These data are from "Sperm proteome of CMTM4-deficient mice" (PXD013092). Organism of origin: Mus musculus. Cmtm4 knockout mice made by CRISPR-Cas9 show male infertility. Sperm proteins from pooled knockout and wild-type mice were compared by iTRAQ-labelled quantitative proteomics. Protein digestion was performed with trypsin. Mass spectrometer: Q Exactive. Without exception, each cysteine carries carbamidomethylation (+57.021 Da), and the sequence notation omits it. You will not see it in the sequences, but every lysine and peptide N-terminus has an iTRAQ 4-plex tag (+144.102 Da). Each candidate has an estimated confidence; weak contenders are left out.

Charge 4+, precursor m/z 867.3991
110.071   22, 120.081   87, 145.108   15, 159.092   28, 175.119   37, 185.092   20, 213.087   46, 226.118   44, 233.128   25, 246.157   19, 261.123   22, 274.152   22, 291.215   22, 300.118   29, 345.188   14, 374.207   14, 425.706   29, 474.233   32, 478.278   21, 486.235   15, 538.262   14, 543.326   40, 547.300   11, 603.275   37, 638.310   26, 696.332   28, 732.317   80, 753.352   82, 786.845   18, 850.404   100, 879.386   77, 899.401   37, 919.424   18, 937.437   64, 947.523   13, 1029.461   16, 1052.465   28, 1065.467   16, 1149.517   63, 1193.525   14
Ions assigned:
- 175.119: y1 +R
- 226.118: y3(2+) +FE
- 538.262: y4 +S
- 696.332: y6 +GT
- 753.352: y7 +G
- 850.404: y8 +P
- 425.706: y8(2+)
- 937.437: y9 +S
- 1052.465: y10 +D
- 1149.517: y11 +P
- 274.152: b1 +E
- 345.188: b2 +A
- 474.233: b3 +E
- 603.275: b4 +E
- 732.317: b5 +E
- 879.386: b6 +F
- 1065.467: b7 +W
- 1193.525: b8 +Q
- 786.845: b11(2+) +NQH
- 899.401: b13(2+) +PQ
- 1029.461: b15(2+) +PY
- 261.123: y4-17(2+)
- 919.424: y9-18
- 246.157: a1
- 185.092: int. SP
- 213.087: int. PD
- 300.118: int. PDS
- 374.207: int. PYI
- 486.235: int. PQPY
- 110.071: immonium H
- 120.081: immonium F
- 159.092: immonium W
- 145.108: tag ion
What it could be:
  EAEEEFWQNQHPQPYIFPDSPGGTSFER | 0.99
Theoretical neutral mass: 3465.5660 Da; Precursor mass error: +0.4 ppm; Bond coverage: 20 of 27; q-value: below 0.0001; From protein: NADH dehydrogenase [ubiquinone] 1 beta subcomplex subunit 9 (Ndufb9, Q9CQJ8); Location: 66-93; Precursor neutral mass: 3465.567 Da